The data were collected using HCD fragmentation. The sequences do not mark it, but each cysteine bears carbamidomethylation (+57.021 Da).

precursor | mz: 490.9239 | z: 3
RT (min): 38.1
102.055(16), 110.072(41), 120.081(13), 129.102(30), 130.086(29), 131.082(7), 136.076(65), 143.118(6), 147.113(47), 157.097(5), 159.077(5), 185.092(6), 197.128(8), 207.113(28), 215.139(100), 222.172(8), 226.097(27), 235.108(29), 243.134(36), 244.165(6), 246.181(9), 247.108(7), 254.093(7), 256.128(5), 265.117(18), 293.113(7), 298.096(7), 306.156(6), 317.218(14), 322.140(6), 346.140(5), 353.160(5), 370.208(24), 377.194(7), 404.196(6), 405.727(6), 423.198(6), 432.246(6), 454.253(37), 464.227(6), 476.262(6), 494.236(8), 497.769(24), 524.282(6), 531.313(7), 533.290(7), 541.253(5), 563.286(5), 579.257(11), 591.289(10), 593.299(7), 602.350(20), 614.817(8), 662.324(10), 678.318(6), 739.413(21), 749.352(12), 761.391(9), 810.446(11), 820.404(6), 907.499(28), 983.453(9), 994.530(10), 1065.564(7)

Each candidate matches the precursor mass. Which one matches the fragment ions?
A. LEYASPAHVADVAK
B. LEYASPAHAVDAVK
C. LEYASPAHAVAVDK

Candidate B. Totals of matched b and y ions: 16 for A, 18 for B and 16 for C.

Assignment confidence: high, 99%
Ion assignments: Imm-E (102.055) | Imm-H (110.072) | y_1-H2O (129.102) | y_1-NH3 (130.086) | internal AS-CO (131.082) | Imm-Y (136.076) | y_1 (147.113) | internal SP-CO (157.097) | internal AS (159.077) | internal SP (185.092) | internal YA-CO (207.113) | a_2 (215.139) | internal YA (235.108) | b_2 (243.134) | y_2 (246.181) | internal ASP (256.128) | internal EY-CO (265.117) | internal EY (293.113) | internal PAH (306.156) | y_3 (317.218) | internal YAS (322.140) | y_7^2 (370.208) | internal PAHA (377.194) | y_8^2 (405.727) | internal HAVD (423.198) | y_4 (432.246) | y_9^2 (454.253) | internal PAHAV (476.262) | y_10^2 (497.769) | y_11-H2O^2 (524.282) | y_5 (531.313) | y_11^2 (533.290) | internal PAHAVD (591.289) | y_6 (602.350) | y_12^2 (614.817) | y_7 (739.413) | y_8 (810.446) | y_9 (907.499) | y_10 (994.530) | y_11 (1065.564)